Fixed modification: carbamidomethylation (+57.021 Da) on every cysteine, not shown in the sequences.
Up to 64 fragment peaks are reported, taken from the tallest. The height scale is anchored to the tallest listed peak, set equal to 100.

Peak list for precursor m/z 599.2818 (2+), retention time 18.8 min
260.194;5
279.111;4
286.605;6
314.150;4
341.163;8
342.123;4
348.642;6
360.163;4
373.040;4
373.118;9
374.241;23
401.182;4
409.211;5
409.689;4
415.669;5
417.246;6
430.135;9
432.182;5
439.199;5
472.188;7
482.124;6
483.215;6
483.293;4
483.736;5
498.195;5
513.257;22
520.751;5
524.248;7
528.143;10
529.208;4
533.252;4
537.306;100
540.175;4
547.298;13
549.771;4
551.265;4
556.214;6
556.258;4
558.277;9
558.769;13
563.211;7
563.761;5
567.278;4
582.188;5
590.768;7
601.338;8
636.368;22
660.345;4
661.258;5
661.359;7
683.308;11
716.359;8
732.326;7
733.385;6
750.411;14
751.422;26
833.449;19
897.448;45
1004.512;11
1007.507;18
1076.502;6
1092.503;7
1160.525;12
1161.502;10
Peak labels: 260.194 is y2 +IK, 374.241 is y4 +GG, 537.306 is y5 +Y, 636.368 is y6 +V, 750.411 is y7 +N, 897.448 is y8 +M(+15.99), 513.257 is y9 2+ +Q, 661.258 is b6, 733.385 is y7-NH3, 833.449 is y8-CH4SO, 533.252 is y10-NH3 2+, 430.135 is b4-H2O, 498.195 is b5-CH4SO, 567.278 is p-CH4SO 2+, 590.768 is p-NH3 2+
Proposed peptide: DGQM(+15.99)NVYGGIK (prob. 0.99)
Calculated monoisotopic mass: 1196.5496 Da
Precursor mass error: -0.4 ppm
Source protein: Catalase (katA, P0A327)
Location: 367-377
Taxon: Brucella abortus
Measured neutral mass: 1196.549 Da
Stretches of unproven order: D1-G2, I10-K11

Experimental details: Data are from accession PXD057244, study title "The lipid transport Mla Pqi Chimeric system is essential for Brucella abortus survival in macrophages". The sample was prepared from Brucella abortus. The sample: material: cell lysate; extract: Strep-tag affinity pull-down of MpcA (MagStrep XT beads). Proteins were proteolysed with trypsin. The measurements were made on timsTOF Pro.